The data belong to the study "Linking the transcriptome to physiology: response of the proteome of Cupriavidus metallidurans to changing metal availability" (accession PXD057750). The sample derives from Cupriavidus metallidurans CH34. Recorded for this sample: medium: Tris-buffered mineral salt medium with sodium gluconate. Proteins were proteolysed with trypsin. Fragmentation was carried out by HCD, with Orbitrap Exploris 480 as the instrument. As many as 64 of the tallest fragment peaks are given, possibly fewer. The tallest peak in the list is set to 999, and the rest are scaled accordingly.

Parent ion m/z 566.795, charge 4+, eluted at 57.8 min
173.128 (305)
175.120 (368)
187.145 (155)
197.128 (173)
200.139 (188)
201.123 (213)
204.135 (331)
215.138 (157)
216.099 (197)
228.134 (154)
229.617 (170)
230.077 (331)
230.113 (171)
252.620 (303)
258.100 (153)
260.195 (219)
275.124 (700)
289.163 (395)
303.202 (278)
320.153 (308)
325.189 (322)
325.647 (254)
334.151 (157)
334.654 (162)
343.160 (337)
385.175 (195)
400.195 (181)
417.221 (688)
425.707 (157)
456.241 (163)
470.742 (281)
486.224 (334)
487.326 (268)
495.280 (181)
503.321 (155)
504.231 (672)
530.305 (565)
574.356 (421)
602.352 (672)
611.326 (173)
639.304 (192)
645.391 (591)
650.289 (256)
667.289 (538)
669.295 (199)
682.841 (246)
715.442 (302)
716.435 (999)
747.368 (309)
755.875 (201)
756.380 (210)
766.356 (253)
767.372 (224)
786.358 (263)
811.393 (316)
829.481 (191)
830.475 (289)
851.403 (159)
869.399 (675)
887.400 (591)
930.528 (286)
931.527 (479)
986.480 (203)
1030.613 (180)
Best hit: LTVSETHREPVDEQILQGGR
Match confidence: probable
Alternative assignments: none
Modified residues: none
From protein: Activator of Hsp90 ATPase homologue 1/2-like C-terminal domain-containing protein (Rmet_0702, Q1LQI8)
Position in protein: 106-125
Fragment assignments: 175.120 [y1], 187.145 [a2], 197.128 [b2-18], 215.138 [b2], 289.163 [y3], 400.195 [y4-17], 417.221 [y4], 530.305 [y5], 682.841 [b12^2], 747.368 [b13^2], 811.393 [b14^2]